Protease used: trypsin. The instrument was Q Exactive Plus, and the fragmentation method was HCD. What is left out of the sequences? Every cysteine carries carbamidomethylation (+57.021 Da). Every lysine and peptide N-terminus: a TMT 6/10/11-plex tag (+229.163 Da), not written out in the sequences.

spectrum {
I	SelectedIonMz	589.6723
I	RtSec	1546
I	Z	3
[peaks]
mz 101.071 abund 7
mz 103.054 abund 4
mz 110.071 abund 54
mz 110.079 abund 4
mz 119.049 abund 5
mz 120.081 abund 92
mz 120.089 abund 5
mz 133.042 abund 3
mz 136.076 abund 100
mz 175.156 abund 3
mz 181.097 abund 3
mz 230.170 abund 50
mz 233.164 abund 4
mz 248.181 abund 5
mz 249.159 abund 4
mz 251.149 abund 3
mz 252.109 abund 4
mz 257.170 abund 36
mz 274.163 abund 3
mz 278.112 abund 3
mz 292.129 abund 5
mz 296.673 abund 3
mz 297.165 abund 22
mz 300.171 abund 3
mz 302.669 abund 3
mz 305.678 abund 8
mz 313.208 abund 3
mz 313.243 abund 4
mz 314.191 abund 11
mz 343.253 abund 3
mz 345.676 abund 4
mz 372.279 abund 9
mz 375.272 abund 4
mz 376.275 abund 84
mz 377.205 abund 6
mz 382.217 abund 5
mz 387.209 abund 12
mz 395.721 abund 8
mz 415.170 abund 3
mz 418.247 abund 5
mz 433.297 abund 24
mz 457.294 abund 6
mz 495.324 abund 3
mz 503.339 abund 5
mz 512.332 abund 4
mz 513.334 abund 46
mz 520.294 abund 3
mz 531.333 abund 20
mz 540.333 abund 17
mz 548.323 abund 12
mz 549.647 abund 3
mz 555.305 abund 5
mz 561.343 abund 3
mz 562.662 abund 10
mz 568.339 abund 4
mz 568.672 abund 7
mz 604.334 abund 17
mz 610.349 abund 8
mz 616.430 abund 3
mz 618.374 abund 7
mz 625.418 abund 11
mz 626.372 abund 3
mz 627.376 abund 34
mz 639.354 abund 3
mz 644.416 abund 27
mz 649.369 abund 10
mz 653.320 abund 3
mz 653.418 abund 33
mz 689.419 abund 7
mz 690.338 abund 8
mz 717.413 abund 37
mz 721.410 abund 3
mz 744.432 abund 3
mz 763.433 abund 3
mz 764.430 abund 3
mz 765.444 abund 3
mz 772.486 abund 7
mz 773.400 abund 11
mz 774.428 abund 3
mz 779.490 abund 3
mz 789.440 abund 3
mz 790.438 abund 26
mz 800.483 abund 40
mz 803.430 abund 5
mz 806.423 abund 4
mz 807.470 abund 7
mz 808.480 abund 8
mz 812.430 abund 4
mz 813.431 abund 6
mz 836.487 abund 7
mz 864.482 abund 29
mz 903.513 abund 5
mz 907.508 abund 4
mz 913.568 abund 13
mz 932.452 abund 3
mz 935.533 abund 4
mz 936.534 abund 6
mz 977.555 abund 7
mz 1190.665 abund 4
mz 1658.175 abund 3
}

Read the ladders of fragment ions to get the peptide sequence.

The precursor has m/z 589.6723 and charge 3+, which gives a neutral mass of 1765.995 Da.

y series, C-terminal residue first, counted from water plus a proton (19.018):
y1 376.275: +357.257 = K(+229.16)
y2 513.334: +137.059 = H
y3 627.376: +114.042 = N
y4 790.438: +163.062 = Y
y5 903.513: +113.075 = L/I
From the last y ion up to MH+: 863.49 = a stretch that the mass alone does not identify

b-ion series, N-terminus onward, starting at 1.007 (a proton):
b1 377.205: +376.198 = M(+15.99) with the terminal +229.16
b? 604.334: +227.129 = a gap consistent with A + R, or L/I + N, or Q + V
b? 717.413: +113.079 = L/I
b? 864.482: +147.069 = F

Reading, N- to C-terminus: M[+15.9949][gap 227.129]LFLYNHK (unresolved stretches are given as masses). L stands for leucine or isoleucine, which have the same mass.

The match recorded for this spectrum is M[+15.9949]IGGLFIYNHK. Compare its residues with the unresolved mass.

Gap 227.129 -> IGG (227.127)
Peptide mass: 1765.995 Da (calculated).

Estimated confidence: secure
Ion assignments: immonium H 110.07, immonium F 120.08, immonium Y 136.08, tag ion 230.17, int(NH) 252.11, y2^2 257.17, int(YN) 278.11, y3-NH3^2 305.68, y3^2 314.19, y1 376.28, b1 377.21, y4-NH3^2 387.21, y4^2 395.72, int(YNH) 415.17, y2-H2O 495.32, y2 513.33, b4-CH4SO 540.33, precursor-CH4SO^3 568.34, precursor-CH4SO^3 M+1 568.67, b4 604.33, y3-NH3 610.35, y3 627.38, b5-CH4SO 653.42, a5 689.42, b5 717.41, y4 790.44, b6-CH4SO 800.48, a6 836.49, b6 864.48, y5 903.51, b7-CH4SO 913.57, b9-CH4SO 1190.67
Further peaks fit a co-eluting peptide: SNCVLEAFGNAK, charge 3, m/z 589.99; its peaks: y4 618.37, b4 690.34, y5 765.44, b5 803.43